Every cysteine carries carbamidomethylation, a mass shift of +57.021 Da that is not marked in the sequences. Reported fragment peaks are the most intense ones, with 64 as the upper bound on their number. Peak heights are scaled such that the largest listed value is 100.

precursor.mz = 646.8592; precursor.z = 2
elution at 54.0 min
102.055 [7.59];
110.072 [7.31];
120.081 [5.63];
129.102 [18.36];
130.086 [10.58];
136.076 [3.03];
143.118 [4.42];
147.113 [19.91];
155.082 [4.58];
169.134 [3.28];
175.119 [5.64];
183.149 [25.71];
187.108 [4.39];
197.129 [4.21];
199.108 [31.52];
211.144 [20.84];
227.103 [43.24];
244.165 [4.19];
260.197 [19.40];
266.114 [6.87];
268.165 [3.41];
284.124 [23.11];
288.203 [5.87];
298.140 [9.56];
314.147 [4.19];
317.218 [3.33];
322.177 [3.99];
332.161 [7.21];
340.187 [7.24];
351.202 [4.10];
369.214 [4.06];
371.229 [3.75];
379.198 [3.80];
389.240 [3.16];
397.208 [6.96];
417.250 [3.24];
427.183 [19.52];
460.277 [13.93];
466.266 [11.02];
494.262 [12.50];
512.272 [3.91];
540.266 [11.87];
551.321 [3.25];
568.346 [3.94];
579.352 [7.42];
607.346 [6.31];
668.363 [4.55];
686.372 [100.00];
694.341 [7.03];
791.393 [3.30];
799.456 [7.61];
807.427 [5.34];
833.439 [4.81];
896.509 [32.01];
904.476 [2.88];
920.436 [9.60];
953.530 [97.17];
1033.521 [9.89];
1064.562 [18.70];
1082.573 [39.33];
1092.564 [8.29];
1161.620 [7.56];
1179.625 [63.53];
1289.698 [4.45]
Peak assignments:
| m/z | ion |
|---|---|
| 147.113 | y(1) +K |
| 260.197 | y(2) +L |
| 389.240 | y(3) +E |
| 460.277 | y(4) +A |
| 686.372 | y(6) +PE |
| 799.456 | y(7) +L |
| 896.509 | y(8) +P |
| 953.530 | y(9) +G |
| 1082.573 | y(10) +E |
| 1179.625 | y(11) +P |
| 211.144 | b(2) +LP |
| 340.187 | b(3) +E |
| 397.208 | b(4) +G |
| 494.262 | b(5) +P |
| 607.346 | b(6) +L |
| 833.439 | b(8) +PE |
| 904.476 | b(9) +A |
| 1033.521 | b(10) +E |
| 129.102 | y(1)-H2O |
| 130.086 | y(1)-NH3 |
| 371.229 | y(3)-H2O |
| 668.363 | y(6)-H2O |
| 1064.562 | y(10)-H2O |
| 1161.620 | y(11)-H2O |
| 322.177 | b(3)-H2O |
| 379.198 | b(4)-H2O |
| 183.149 | a(2) |
| 369.214 | a(4) |
| 466.266 | a(5) |
| 579.352 | a(6) |
| 155.082 | int. GP |
| 199.108 | int. PE-CO |
| 227.103 | int. PE |
| 266.114 | int. PEG-H2O |
| 268.165 | int. GPL |
| 284.124 | int. PEG |
| 298.140 | int. PEA |
| 427.183 | int. PEAE |
| 540.266 | int. PEAEL |
| 102.055 | E immonium |
Matches:
* LPEGPLPEAELK - high
Chemical formula: C59H97N13O19; Monoisotopic mass: 1291.7024 Da; Precursor error: +1.1 ppm; Matched intensity: 86%; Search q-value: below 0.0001; Organism: Ovis aries; Measured neutral mass: 1291.704 Da; Order taken from the database: P7-E8

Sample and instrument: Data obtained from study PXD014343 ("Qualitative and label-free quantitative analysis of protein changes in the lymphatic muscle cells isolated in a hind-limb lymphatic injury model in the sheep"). The sample is from Ovis aries. Recorded for this sample: material: primary lymphatic muscle cells (cultured); medium: DMEM high glucose with 10% fetal bovine serum; pooling: cells pooled from three sheep by leg of origin. Enzymatic digestion was performed using trypsin. Measurements were performed with Q Exactive as the instrument.